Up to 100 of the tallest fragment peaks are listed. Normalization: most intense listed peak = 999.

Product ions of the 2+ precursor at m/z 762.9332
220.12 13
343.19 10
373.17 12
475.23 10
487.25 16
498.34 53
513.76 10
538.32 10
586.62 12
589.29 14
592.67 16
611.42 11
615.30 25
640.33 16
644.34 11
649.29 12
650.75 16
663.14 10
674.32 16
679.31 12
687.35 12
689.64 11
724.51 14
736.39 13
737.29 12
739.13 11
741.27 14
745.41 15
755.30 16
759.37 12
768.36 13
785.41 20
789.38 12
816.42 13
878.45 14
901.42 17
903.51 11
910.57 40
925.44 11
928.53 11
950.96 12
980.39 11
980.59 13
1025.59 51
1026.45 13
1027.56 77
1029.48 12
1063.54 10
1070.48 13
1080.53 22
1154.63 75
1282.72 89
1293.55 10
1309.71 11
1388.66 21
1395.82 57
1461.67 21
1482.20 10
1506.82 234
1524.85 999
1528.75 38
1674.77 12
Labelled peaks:
  498.34 y_4
  611.42 y_5
  724.51 y_6
  910.57 y_8
  1025.59 y_9
  1154.63 y_10
  1282.72 y_11
  1395.82 y_12
  615.30 b_5
  1524.85 precursor
Peptide matches:
* ELKEN[Deamidated]GELLPILR - 0.99
Modifications: deamidation on N5 | Molecular formula: C68H117N17O22 | Mass error: -2.7 ppm | Explained intensity: 59% | Bonds covered: 8 of 12 | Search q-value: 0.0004 | Source protein: Glutaredoxin-3 (GLRX3, O76003) | Measured neutral mass: 1523.852 Da | Order taken from the database: G6-E7, P10-R13

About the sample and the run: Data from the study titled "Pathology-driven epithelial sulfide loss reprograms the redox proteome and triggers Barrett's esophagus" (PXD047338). The sample is from Homo sapiens. Experimental condition: material: esophageal biopsy. Proteolysis: trypsin. Acquisition was done on timsTOF Pro 2.